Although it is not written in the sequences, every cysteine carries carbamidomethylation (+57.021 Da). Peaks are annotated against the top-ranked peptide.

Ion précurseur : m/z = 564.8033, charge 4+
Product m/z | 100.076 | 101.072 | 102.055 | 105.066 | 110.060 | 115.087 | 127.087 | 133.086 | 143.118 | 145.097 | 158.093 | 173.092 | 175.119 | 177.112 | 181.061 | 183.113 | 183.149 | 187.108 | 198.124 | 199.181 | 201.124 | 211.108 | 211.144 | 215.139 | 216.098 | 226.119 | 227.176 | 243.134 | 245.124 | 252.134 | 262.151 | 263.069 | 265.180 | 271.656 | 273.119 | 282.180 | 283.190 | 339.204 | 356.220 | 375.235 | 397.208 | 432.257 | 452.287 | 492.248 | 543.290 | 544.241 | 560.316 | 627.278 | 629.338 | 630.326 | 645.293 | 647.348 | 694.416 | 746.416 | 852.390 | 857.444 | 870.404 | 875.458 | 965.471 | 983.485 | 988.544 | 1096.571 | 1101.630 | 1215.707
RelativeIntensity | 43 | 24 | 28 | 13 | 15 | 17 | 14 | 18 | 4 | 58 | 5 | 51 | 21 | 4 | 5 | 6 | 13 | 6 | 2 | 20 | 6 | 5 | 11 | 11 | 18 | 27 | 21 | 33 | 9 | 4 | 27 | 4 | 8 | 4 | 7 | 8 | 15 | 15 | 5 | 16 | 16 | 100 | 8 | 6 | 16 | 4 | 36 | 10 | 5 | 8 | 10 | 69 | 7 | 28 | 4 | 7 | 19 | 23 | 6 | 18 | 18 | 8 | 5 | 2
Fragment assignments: [(175.119, "y1"), (262.151, "y2"), (375.235, "y3"), (432.257, "y4"), (560.316, "y5"), (647.348, "y6"), (746.416, "y7"), (875.458, "y8"), (988.544, "y9"), (1101.630, "y10"), (173.092, "b2"), (158.093, "y1-NH3"), (245.124, "y2-NH3"), (543.290, "y5-NH3"), (271.656, "y5-H2O++"), (629.338, "y6-H2O"), (630.326, "y6-NH3"), (857.444, "y8-H2O"), (252.134, "b3-H2O"), (145.097, "a2"), (183.113, "internal-LS-H2O"), (183.149, "internal-PL-CO"), (187.108, "internal-VS"), (198.124, "internal-PQ-CO"), (199.181, "internal-LL-CO"), (201.124, "internal-LS"), (211.144, "internal-PL"), (215.139, "internal-LE-CO"), (216.098, "internal-SQ"), (226.119, "internal-PQ"), (227.176, "internal-LL"), (243.134, "internal-LE"), (263.069, "internal-DM[+15.9949]"), (273.119, "internal-SQG"), (282.180, "internal-PLA"), (339.204, "internal-PQL"), (356.220, "internal-LLE"), (397.208, "internal-PLAD"), (452.287, "internal-PQLL"), (544.241, "internal-PLADM[+15.9949]"), (645.293, "internal-PLADM[+15.9949]T"), (694.416, "internal-PQLLLE"), (101.072, "immonium Q"), (102.055, "immonium E")]
First choice: ATPLADM[+15.9949]TPQLLLEVSQGLSR 99%
Modifications: oxidation on M7
Theoretical neutral mass: 2255.1831 Da
Share of listed intensity explained: 78%
Backbone bonds with an ion: 11 of 20
Protein's organism: Homo sapiens
Residues the ladder does not order: A1-T2, P3-L11

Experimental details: The sample was prepared from Homo sapiens. Recorded for this sample: strain: HEK293T; material: cell lysate; genotype: transient expression of GFP-TLNRD1; treatment: GFP-TLNRD1 bait; medium: DMEM with 10% fetal bovine serum; extract: GFP-Trap pulldown. Digestion enzyme: trypsin. For these measurements the instrument was Orbitrap Fusion Lumos and fragmentation was done by HCD.